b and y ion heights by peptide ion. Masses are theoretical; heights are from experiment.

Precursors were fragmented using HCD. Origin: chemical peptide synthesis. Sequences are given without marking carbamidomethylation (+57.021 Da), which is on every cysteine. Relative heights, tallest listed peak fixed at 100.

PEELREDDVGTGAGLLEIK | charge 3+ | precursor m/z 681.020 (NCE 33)
147.113: 60 y1,
227.103: 23 b2,
260.197: 54 y2,
389.239: 8 y3,
435.204: 11 b7++,
492.717: 100 b8++,
502.324: 30 y4,
542.251: 10 b9++,
615.408: 8 y5,
672.429: 31 y6,
713.826: 6 b14++,
743.466: 18 y7,
800.488: 86 y8,
843.457: 6 y16++,
869.400: 7 b7,
901.535: 11 y9,
907.978: 12 y17++,
958.557: 31 y10,
972.500: 18 y18++,
984.427: 71 b8,
1057.625: 6 y11,
1083.495: 42 b9,
1140.517: 27 b10,
1298.586: 9 b12

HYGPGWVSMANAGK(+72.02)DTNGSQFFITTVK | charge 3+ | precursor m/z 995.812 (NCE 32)
147.113: 40 y1,
246.181: 26 y2,
301.130: 41 b2,
347.229: 45 y3,
349.656: 4 b6++,
358.151: 13 b3,
399.190: 10 b7++,
442.706: 7 b8++,
448.277: 100 y4,
508.226: 3 b9++,
512.225: 9 b5,
543.745: 10 b10++,
561.361: 32 y5,
564.308: 1 y10++,
600.766: 2 b11++,
621.330: 2 y11++,
636.285: 20 b12++,
664.796: 1 b13++,
698.305: 42 b6,
708.429: 37 y6,
729.367: 2 y13++,
764.854: 1 b14++,
797.373: 71 b7,
829.425: 1 y14++,
855.497: 37 y7,
872.891: 3 b16++,
884.405: 19 b8,
958.423: 9 b18++,
983.556: 19 y8,
985.995: 1 y18++,
1015.445: 24 b9,
1051.515: 1 y19++,
1070.588: 15 y9,
1086.483: 30 b10,
1127.609: 50 y10,
1139.503: 1 b21++,
1200.526: 22 b11,
1241.652: 28 y11,
1269.579: 1 b23++,
1271.563: 27 b12,
1328.584: 26 b13,
1342.700: 15 y12,
1370.627: 1 b25++,
1424.684: 1 y26++,
1457.727: 23 y13,
1528.700: 11 b14,
1643.727: 3 b15,
1657.843: 1 y14,
1714.865: 4 y15,
1785.902: 1 y16,
1899.945: 1 y17,
1970.982: 1 y18

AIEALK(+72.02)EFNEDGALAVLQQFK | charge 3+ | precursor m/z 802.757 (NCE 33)
147.113: 10 y1,
185.128: 43 b2,
294.181: 17 y2,
314.171: 32 b3,
332.195: 1 y5++,
381.729: 1 y6++,
385.208: 48 b4,
422.240: 21 y3,
473.790: 1 y8++,
498.292: 22 b5,
550.298: 31 y4,
609.306: 1 b10++,
663.382: 76 y5,
695.330: 4 b12++,
698.408: 26 b6,
730.849: 2 b13++,
762.451: 73 y6,
787.391: 1 b14++,
790.409: 3 y14++,
827.451: 15 b7,
833.488: 100 y7,
946.572: 38 y8,
974.519: 9 b8,
1017.609: 6 y9,
1074.631: 15 y10,
1088.562: 4 b9,
1189.658: 11 y11,
1217.605: 6 b10,
1318.700: 4 y12,
1332.632: 2 b11,
1389.653: 8 b12,
1432.743: 3 y13,
1460.690: 9 b13,
1579.812: 3 y14,
1708.854: 1 y15

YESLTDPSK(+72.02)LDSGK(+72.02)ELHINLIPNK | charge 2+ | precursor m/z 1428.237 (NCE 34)
147.113: 10 y1,
261.156: 17 y2,
293.113: 18 b2,
358.208: 100 y3,
380.145: 21 b3,
698.420: 7 y6,
948.562: 9 y8

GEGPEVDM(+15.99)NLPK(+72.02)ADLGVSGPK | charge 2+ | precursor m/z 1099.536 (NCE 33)
147.113: 7 y1,
244.166: 6 y2,
301.187: 9 y3,
388.219: 33 y4,
487.287: 4 y5,
544.309: 23 y6,
570.817: 6 y11++,
657.393: 22 y7,
772.420: 12 y8,
843.457: 14 y9,
1043.573: 8 y10,
1140.626: 100 y11,
1253.710: 9 y12,
1367.753: 5 y13

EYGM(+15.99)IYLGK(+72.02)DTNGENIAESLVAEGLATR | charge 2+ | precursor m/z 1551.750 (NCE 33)
175.119: 31 y1,
293.113: 11 b2,
347.204: 20 y3,
350.135: 16 b3,
517.309: 53 y5,
646.352: 20 y6,
717.389: 100 y7,
816.457: 23 y8,
929.541: 14 y9,
1016.573: 32 y10,
1145.616: 23 y11,
1216.653: 45 y12,
1629.844: 26 y16,
1959.962: 15 y19

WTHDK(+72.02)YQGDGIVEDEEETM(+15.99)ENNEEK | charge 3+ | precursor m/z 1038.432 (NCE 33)
147.113: 17 y1,
276.155: 22 y2,
405.198: 11 y3,
519.241: 31 y4,
540.220: 22 b4,
630.768: 51 b10++,
633.284: 48 y5,
740.336: 37 b5,
762.326: 55 y6,
903.400: 49 b6,
909.362: 37 y7,
1010.410: 62 y8,
1031.458: 39 b7,
1088.480: 17 b8,
1139.452: 25 y9,
1203.506: 34 b9,
1260.528: 100 b10,
1268.495: 17 y10,
1373.612: 64 b11,
1397.537: 18 y11,
1472.680: 22 b12,
1512.564: 21 y12

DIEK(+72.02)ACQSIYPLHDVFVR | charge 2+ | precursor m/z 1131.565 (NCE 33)
175.119: 100 y1,
229.118: 38 b2,
520.324: 36 y4,
558.277: 24 b4,
573.309: 26 y9++,
629.314: 40 b5,
635.351: 29 y5,
982.547: 100 y8,
1145.610: 61 y9,
1345.726: 31 y11

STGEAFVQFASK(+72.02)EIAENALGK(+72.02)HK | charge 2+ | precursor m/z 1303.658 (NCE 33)
147.113: 25 y1,
284.172: 69 y2,
375.151: 27 b4,
446.188: 45 b5,
541.309: 100 y4,
593.257: 41 b6,
654.393: 69 y5,
692.325: 39 b7,
725.430: 45 y6,
839.473: 68 y7,
968.516: 63 y8,
1039.553: 80 y9,
1152.637: 61 y10,
1281.680: 99 y11,
1325.637: 33 b12,
1568.828: 50 y13,
1639.865: 57 y14

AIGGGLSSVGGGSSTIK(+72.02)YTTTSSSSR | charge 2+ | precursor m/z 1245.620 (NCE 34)
175.119: 31 y1,
349.183: 15 y3,
356.193: 23 b5,
436.215: 24 y4,
469.277: 15 b6,
523.247: 24 y5,
624.295: 17 y6,
725.342: 39 y7,
826.390: 52 y8,
989.453: 62 y9,
1189.570: 45 y10,
1302.654: 23 y11,
1691.808: 20 y16,
1748.830: 100 y17,
1847.898: 34 y18,
1934.930: 16 y19